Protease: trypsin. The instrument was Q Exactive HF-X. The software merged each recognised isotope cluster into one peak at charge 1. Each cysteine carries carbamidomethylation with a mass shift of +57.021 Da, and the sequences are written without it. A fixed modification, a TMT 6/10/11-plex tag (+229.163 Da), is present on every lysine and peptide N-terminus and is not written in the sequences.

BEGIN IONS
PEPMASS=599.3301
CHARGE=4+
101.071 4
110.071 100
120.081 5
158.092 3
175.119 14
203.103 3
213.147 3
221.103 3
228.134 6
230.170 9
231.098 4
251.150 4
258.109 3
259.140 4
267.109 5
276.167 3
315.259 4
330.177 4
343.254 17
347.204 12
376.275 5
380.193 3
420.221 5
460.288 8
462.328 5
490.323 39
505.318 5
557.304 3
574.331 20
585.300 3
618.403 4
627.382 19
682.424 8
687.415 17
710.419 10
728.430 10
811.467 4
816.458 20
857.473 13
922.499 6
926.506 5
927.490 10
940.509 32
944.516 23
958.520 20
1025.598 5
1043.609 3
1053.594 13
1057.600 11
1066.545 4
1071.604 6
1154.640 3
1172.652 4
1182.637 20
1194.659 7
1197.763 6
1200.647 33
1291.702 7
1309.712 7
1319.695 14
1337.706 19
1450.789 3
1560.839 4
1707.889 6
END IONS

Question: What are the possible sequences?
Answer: LFHTETLEHLQEINIATR
Certainty: 99%

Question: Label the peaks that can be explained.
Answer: 101.071: Q immonium, 110.071: H immonium, 120.081: F immonium, 158.092: y1-NH3+, 175.119: y1+, 203.103: int. TE-CO, 228.134: int. IN, 230.170: cleaved tag, 231.098: int. TE, 251.150: int. HL, 258.109: int. QE, 259.140: y2-NH3+, 267.109: int. EH, 276.167: y2+, 315.259: a1+, 330.177: y3-NH3+, 343.254: b1+, 347.204: y3+, 380.193: int. LEH, 460.288: y4+, 462.328: a2+, 490.323: b2+, 557.304: y5-NH3+, 574.331: y5+, 627.382: b3+, 687.415: y6+, 710.419: b4-H2O+, 728.430: b4+, 816.458: y7+, 857.473: b5+, 926.506: y8-H2O+, 927.490: y8-NH3+, 940.509: b6-H2O+, 944.516: y8+, 958.520: b6+, 1043.609: a7+, 1053.594: b7-H2O+, 1057.600: y9+, 1071.604: b7+, 1172.652: a8+, 1182.637: b8-H2O+, 1194.659: y10+, 1200.647: b8+, 1309.712: a9+, 1319.695: b9-H2O+, 1337.706: b9+, 1450.789: b10+, 1560.839: b11-H2O+, 1707.889: b12+

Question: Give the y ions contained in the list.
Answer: y1, y2, y3, y4, y5, y6, y7, y8, y9 and y10.

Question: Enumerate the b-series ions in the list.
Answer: b1, b2, b3, b4, b5, b6, b7, b8, b9, b10 and b12.